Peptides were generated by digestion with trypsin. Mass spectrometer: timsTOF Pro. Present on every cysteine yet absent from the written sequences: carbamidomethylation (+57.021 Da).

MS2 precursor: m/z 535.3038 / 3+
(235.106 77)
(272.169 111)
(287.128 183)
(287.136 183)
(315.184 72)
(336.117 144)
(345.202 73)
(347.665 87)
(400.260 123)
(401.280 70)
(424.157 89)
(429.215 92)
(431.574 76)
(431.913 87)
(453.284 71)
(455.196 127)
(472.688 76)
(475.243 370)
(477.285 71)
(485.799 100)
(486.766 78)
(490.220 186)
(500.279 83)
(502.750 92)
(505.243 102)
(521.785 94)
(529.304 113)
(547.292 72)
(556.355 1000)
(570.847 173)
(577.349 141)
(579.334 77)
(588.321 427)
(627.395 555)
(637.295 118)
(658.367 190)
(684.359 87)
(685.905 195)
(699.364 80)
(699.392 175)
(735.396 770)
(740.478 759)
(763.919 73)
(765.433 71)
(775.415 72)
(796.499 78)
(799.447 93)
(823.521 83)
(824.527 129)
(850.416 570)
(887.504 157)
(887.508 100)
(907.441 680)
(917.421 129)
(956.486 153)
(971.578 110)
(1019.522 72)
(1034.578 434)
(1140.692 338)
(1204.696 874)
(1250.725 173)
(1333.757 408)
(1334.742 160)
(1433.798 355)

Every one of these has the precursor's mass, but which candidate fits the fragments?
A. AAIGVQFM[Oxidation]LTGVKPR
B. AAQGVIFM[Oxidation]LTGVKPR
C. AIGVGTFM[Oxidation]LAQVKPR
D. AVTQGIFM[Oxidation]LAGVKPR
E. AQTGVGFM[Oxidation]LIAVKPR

The answer is D. Matches (b and y ions) = 3 for A, 4 for B, 3 for C, 9 for D and 2 for E.

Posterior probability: 99%
Matched peaks: y2 (272.169) | y3 (400.260) | y5 (556.355) | y6 (627.395) | y7 (740.478) | y8 (887.508) | y9 (1034.578) | y11 (1204.696) | y13 (1433.798) | y11-CH4SO (1140.692) | b7-H2O (699.392) | b13-NH3²⁺ (658.367) | precursor-H2O³⁺ (529.304) | internal TQG (287.136)
Another precursor seems to contribute: YGDFLWNR (2+), giving b3 (336.117) | y3 (475.243) | y4 (588.321) | y5 (735.396) | y6 (850.416) | y7 (907.441)